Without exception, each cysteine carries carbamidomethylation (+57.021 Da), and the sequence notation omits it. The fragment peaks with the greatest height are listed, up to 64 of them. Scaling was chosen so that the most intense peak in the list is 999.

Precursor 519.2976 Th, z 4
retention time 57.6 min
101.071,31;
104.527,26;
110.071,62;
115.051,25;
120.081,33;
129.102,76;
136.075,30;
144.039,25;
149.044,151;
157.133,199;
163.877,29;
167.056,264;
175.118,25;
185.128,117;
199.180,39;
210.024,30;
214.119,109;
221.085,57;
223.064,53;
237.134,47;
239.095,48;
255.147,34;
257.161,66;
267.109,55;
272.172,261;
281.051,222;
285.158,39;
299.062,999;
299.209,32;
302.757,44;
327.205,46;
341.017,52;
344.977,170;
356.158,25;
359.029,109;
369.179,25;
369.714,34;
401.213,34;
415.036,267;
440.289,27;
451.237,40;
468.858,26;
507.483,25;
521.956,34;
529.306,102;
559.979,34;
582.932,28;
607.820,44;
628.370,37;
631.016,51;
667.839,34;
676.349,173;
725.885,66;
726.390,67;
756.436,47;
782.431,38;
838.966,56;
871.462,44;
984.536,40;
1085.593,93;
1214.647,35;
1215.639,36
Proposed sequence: LAGGVLLVHETLDQVKEPR (99%)
PTMs: none | Theoretical neutral mass: 2073.1582 Da | Share of listed intensity explained: 38% | Bonds covered: 15 of 18 | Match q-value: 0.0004
Peak identities:
y_1: 175.118
y_2: 272.172
y_3: 401.213
y_4: 529.306
y_5: 628.370
y_6: 756.436
y_7: 871.462
y_8: 984.536
y_9: 1085.593
y_10: 1214.647
y_10²⁺: 607.820
y_11²⁺: 676.349
y_11³⁺: 451.237
y_12²⁺: 725.885
y_13²⁺: 782.431
y_13³⁺: 521.956
y_14²⁺: 838.966
b_2: 185.128
y_2-NH3: 255.147
y_6-H2O²⁺: 369.714
y_11-NH3²⁺: 667.839
a_2: 157.133
GGV internal: 214.119
AGGV internal: 285.158
GGVL internal: 327.205
Imm-Q: 101.071
Imm-H: 110.071
y_12²⁺ M+1: 726.390

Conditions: Peptides were produced with trypsin as the protease.